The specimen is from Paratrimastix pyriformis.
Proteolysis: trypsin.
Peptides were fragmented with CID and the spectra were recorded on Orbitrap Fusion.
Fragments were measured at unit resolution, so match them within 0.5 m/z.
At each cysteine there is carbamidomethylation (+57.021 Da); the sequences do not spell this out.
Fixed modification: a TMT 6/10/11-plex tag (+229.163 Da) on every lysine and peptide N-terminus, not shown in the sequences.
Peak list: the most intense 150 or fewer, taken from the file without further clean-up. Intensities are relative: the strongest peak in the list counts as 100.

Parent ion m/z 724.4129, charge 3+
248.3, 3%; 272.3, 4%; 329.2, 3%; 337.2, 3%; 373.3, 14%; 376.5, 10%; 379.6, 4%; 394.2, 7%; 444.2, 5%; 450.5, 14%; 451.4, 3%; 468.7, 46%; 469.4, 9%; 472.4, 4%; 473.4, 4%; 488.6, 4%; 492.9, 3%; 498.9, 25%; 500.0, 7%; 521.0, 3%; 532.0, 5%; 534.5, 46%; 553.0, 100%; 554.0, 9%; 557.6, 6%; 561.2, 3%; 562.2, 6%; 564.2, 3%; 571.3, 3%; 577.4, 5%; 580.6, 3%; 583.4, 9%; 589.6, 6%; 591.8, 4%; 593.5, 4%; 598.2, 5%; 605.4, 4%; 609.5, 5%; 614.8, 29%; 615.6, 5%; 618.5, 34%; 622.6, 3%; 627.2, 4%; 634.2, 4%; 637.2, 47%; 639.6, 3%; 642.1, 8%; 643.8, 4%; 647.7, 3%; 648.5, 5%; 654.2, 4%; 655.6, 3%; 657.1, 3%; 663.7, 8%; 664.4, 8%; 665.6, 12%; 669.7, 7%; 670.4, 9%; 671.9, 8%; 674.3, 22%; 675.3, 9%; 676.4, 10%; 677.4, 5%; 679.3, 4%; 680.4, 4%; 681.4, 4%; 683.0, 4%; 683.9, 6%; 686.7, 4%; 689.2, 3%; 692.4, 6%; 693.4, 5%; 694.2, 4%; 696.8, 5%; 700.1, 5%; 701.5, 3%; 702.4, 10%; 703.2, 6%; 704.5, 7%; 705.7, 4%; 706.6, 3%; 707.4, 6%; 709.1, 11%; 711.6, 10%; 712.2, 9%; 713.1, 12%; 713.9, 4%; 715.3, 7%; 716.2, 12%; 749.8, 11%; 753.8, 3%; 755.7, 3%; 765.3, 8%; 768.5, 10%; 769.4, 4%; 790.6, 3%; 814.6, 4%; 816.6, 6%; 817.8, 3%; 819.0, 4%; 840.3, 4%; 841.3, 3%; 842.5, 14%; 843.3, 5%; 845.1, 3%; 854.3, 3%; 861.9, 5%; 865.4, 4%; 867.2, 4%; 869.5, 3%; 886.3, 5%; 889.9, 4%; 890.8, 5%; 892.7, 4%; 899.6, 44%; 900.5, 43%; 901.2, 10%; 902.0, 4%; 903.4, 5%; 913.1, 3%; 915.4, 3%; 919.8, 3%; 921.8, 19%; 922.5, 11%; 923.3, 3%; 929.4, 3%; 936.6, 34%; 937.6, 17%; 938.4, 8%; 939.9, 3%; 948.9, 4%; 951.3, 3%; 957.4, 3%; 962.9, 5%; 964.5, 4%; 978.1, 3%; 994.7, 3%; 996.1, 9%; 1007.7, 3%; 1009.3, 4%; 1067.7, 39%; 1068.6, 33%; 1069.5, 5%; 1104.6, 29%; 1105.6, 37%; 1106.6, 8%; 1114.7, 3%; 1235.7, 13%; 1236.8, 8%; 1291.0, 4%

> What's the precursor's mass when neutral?
A neutral mass of 2170.217 Da follows from (m/z − 1.00728) × 3.

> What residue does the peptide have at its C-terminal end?
Arginine, symbol R.

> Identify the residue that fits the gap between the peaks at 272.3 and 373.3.
The match is threonine (T): gap 101.0, residue mass 101.0.

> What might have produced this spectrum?
TVMLPAGPAPAPAGGPLATPR (99%)

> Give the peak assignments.
y2 at 272.3 | y3 at 373.3 | y4 at 444.2 | b7 2+ at 450.5 | y10 2+ at 468.7 | b8 2+ at 498.9 | b9 2+ at 534.5 | y12 2+ at 553.0 | b11 2+ at 618.5 | y14 2+ at 637.2 | y15 2+ at 665.6 | b4 at 674.3 | b4 isotope at 675.3 | b13 2+ at 702.4 | y7 at 711.6 | y17 2+ at 749.8 | y8 at 768.5 | y8 isotope at 769.4 | b6 at 842.5 | b6 isotope at 843.3 | b7 at 899.6 | y10 at 936.6 | y10 isotope at 937.6 | b9 at 1067.7 | b9 isotope at 1068.6 | y12 at 1104.6 | b11 at 1235.7 | b11 isotope at 1236.8

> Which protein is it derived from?
Uncharacterized protein (PAPYR_823, A0ABQ8UWH5), residues 611 to 631.

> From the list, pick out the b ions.
b4, b6, b7, b8, b9, b11 and b13.

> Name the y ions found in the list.
y2, y3, y4, y7, y8, y10, y12, y14, y15 and y17.

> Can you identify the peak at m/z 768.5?
That peak, m/z 768.5, is y8: the last 8 residues (GGPLATPR), charge 1+.